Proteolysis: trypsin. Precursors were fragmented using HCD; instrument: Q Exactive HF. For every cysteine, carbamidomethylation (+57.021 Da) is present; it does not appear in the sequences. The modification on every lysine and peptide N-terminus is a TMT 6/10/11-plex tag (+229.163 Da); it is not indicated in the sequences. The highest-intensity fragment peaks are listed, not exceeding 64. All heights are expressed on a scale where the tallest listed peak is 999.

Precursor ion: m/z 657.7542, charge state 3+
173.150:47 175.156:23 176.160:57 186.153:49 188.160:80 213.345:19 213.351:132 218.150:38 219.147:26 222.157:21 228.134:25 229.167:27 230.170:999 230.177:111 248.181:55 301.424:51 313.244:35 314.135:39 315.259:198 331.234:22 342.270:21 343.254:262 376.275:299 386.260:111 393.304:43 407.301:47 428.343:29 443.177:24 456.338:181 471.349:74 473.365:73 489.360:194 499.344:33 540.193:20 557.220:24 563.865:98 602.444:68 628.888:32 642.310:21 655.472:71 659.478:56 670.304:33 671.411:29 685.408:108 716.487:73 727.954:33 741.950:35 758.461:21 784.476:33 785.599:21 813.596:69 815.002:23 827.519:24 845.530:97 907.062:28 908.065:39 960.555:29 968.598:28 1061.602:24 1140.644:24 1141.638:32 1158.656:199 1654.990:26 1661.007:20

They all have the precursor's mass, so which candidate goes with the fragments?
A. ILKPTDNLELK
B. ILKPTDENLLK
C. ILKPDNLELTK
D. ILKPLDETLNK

Answer: B, ILKPTDENLLK. Matched b and y ions: 14 for A, 17 for B, 9 for C and 9 for D.

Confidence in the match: 99%
Fragment ions:
376.275 → y1
489.360 → y2
602.444 → y3
716.487 → y4
845.530 → y5
960.555 → y6
1061.602 → y7
1158.656 → y8
758.461 → y9(2+)
815.002 → y10(2+)
343.254 → b1
456.338 → b2
813.596 → b3
407.301 → b3(2+)
563.865 → b6(2+)
685.408 → b8(2+)
741.950 → b9(2+)
471.349 → y2-18
827.519 → y5-18
1140.644 → y8-18
1141.638 → y8-17
315.259 → a1
428.343 → a2
785.599 → a3
228.134 → internal NL
314.135 → internal PTD
443.177 → internal PTDE
557.220 → internal PTDEN
670.304 → internal PTDENL
230.170 → tag ion